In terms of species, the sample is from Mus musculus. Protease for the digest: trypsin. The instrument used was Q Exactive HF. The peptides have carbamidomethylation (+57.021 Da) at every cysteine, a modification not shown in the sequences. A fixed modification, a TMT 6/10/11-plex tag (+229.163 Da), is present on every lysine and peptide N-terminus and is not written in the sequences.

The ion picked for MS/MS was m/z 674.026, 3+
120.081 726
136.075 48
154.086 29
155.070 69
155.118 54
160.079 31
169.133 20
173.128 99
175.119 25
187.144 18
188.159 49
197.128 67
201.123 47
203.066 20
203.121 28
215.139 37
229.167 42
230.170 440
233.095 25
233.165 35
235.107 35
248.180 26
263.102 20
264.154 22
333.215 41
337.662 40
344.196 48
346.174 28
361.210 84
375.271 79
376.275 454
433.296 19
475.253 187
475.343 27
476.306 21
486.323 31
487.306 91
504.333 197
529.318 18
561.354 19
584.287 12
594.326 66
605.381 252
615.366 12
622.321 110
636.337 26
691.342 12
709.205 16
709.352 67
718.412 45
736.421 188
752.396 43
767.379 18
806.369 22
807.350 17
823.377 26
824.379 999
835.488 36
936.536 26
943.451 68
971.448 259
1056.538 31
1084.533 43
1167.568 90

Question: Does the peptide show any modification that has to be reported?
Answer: No, none to report.

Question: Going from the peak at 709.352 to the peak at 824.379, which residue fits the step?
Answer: With a residue mass of 115.027, aspartate (D) matches the gap of 115.027.

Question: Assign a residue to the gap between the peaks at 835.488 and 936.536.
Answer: The gap is 101.048, which matches threonine (T), residue mass 101.048.

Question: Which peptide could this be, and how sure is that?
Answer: MNFSDFLTVMTQK
Certainty: 0.99

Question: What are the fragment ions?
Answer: immonium F = 120.081, int(TV-CO) = 173.128, int(LT-CO) = 187.144, int(LT-H2O) = 197.128, int(TV) = 201.123, int(SD) = 203.066, int(LT) = 215.139, tag ion = 230.170, int(MT) = 233.095, int(FS) = 235.107, int(DF) = 263.102, a1 = 333.215, b1 = 361.210, y1 = 376.275, b2 = 475.253, y2-H2O = 486.323, y2-NH3 = 487.306, y2 = 504.333, a3 = 594.326, y3 = 605.381, b3 = 622.321, b4-H2O = 691.342, b4 = 709.352, y4-H2O = 718.412, y4 = 736.421, b5-H2O = 806.369, b5-NH3 = 807.350, b5 = 824.379, y5 = 835.488, y6 = 936.536, a6 = 943.451, b6 = 971.448, a7 = 1056.538, b7 = 1084.533, b8-H2O = 1167.568

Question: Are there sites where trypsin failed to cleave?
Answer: Zero.

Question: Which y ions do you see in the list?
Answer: y1, y2, y3, y4, y5 and y6.